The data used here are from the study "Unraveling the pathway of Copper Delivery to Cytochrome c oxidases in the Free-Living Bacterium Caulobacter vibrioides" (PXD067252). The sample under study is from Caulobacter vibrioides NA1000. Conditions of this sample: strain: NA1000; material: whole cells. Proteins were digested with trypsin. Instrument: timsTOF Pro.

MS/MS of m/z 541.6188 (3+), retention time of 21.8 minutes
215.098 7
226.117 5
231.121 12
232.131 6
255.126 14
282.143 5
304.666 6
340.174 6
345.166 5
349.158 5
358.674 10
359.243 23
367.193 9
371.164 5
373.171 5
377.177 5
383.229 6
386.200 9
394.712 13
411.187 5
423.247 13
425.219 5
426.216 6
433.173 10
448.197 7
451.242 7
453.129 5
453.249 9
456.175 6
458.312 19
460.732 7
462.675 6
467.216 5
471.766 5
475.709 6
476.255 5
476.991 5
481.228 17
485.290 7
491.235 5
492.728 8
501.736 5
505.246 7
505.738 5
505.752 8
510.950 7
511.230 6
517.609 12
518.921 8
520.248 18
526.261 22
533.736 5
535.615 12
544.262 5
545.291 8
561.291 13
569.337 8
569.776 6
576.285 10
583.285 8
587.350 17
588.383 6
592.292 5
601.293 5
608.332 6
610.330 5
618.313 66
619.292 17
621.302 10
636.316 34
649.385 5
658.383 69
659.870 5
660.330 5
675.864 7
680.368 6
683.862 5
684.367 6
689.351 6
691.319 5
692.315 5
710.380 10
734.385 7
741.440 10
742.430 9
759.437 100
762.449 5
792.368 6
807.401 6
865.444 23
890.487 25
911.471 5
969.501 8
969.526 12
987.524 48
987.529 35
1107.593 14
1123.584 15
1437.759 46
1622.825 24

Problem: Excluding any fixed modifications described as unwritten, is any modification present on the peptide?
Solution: None.

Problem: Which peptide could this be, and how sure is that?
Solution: GQANKHPMTAEVALR [near certain]

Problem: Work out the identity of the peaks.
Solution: b7-NH3²⁺ at 358.67; y3 at 359.24; b7²⁺ at 367.19; b4 at 371.16; int. MTAE at 433.17; int. ANKH at 451.24; y4 at 458.31; parent-H2O³⁺ at 535.62; y5-H2O at 569.34; b11²⁺ at 583.29; y5 at 587.35; b6-H2O at 618.31; b6-NH3 at 619.29; b6 at 636.32; y6 at 658.38; y12²⁺ at 683.86; y12²⁺ iso1 at 684.37; y13-H2O²⁺ at 710.38; y7 at 759.44; y8 at 890.49; y9-H2O at 969.53; y9 at 987.53; y13 at 1437.76

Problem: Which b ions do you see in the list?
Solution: b4, b6, b7 and b11.

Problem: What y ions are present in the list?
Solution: y3, y4, y5, y6, y7, y8, y9, y12 and y13.

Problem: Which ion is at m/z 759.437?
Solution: Ion: y7. m/z: 759.437. Corresponds to the last 7 residues (TAEVALR), charge 1+.

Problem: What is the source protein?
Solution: Phosphoglucosamine mutase (glmM, B8GXK7), residues 14 to 28.